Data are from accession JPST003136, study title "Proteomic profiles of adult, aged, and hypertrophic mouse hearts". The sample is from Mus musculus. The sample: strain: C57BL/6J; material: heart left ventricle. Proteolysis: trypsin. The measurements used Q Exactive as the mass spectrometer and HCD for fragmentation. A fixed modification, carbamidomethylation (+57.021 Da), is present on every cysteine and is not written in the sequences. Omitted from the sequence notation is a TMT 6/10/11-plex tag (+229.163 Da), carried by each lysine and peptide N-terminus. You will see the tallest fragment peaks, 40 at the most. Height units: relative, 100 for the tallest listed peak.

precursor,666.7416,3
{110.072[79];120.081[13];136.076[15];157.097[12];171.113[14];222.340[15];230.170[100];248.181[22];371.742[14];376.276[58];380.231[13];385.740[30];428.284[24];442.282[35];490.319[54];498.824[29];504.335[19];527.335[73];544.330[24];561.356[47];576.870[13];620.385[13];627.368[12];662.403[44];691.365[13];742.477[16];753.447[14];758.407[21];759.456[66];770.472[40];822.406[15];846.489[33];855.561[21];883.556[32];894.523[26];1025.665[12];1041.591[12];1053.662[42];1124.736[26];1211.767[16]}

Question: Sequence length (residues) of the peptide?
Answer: Its length is 15 residues.

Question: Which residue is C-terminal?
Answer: Lysine (K).

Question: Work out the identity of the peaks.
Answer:
m/z 157.097: int. GV
m/z 171.113: int. LG
m/z 230.170: cleaved tag
m/z 376.276: y_1
m/z 380.231: y_5 2+
m/z 385.740: b_5 2+
m/z 442.282: b_6 2+
m/z 490.319: y_2
m/z 498.824: b_7 2+
m/z 527.335: b_8 2+
m/z 544.330: y_3-NH3
m/z 561.356: y_3
m/z 576.870: b_9 2+
m/z 620.385: b_10 2+
m/z 662.403: y_4
m/z 742.477: a_5
m/z 753.447: b_5-NH3
m/z 759.456: y_5
m/z 770.472: b_5
m/z 846.489: y_6
m/z 855.561: a_6
m/z 883.556: b_6
m/z 1025.665: a_8
m/z 1053.662: b_8

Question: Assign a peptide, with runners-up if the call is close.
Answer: REAALILGVSPTANK 99%

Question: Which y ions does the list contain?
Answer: y1, y2, y3, y4, y5 and y6.

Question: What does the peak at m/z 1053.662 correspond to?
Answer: Peak m/z 1053.662 -> b_8: the first 8 residues (REAALILG), charge 1+.